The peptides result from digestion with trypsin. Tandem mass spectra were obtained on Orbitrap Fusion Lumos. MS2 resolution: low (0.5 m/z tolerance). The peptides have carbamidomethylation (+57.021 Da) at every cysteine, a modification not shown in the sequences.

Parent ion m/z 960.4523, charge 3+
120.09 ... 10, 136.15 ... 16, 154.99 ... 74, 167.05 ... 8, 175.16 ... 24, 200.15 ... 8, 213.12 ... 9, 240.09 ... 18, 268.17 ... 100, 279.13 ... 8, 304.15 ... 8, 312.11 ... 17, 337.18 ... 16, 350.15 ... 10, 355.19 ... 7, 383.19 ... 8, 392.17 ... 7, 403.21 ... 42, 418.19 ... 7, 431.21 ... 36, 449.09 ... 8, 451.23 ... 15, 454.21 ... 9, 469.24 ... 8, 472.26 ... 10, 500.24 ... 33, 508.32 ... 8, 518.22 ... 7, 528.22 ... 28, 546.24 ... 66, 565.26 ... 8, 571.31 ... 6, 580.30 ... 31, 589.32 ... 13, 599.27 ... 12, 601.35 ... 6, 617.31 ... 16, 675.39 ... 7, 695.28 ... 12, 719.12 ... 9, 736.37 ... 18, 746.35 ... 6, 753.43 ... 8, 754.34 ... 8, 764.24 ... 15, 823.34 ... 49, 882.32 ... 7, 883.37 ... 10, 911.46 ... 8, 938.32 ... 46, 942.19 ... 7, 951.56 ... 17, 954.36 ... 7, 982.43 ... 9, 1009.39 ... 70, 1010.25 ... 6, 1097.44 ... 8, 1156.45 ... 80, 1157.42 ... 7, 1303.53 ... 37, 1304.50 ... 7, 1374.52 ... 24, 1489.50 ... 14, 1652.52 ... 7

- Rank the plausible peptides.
  ITLFSPSDVPGLYDAFFADQDEFER
P(correct): 99%
Alternative assignments: none

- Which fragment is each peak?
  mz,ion
1156.45,y9
1009.39,y8
823.34,y6
938.32,y7
1303.53,y10
431.21,b8++
580.30,y4
175.16,y1
1374.52,y11
736.37,y12-H2O++
951.56,y16-H2O++
136.15,immonium Y
451.23,y3
1489.50,y12
695.28,y5
883.37,y14++
120.09,immonium F
304.15,y2
753.43,b14++
1652.52,y13
1157.42,y9 M+1
1304.50,y10 M+1
1010.25,y8 M+1
746.35,b7

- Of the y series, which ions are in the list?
  y1, y2, y3, y4, y5, y6, y7, y8, y9, y10, y11, y12, y13 and y14.

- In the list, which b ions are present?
  b7, b8 and b14.

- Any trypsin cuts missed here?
  Zero missed sites.

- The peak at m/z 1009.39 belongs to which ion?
  The annotation at m/z 1009.39 is y8, which stands for the last 8 residues (ADQDEFER), charge 1+.